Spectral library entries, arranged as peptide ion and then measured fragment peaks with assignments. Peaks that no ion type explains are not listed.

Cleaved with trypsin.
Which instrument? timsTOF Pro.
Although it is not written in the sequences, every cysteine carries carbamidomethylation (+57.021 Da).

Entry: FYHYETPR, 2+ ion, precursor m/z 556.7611
255.144 3 y2-NH3
272.175 3 y2
283.143 6 a2
301.128 4 int YH
373.217 3 y3
394.163 3 int YET
430.173 5 int HYE
464.192 6 int YHY
474.222 4 y7-H2O^2
502.260 34 y4
611.265 2 b4
647.307 13 y5-H2O
665.323 100 y5
740.304 2 b5
802.382 65 y6
965.461 8 y7
Posterior probability: 0.99

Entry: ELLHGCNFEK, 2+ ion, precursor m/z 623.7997
243.133 10 b2
276.156 7 y2
356.223 8 b3
446.193 32 y7^2
465.284 6 a4
469.160 18 int HGCN
475.262 7 b4-H2O
486.228 13 b8^2
493.273 7 b4
537.273 12 y4
550.304 15 b5
559.268 8 y9^2
614.792 15 parent-H2O^2
682.333 7 a6
697.298 9 y5
710.330 11 b6
754.321 100 y6
806.359 17 b7-H2O
824.366 40 b7
873.382 12 y7-H2O
874.357 14 y7-NH3
891.383 89 y7
971.436 6 b8
972.445 6 b8 isotope
1004.454 10 y8
1083.454 10 b9-NH3
1100.487 7 b9
1101.482 8 b9 isotope
Posterior probability: 0.99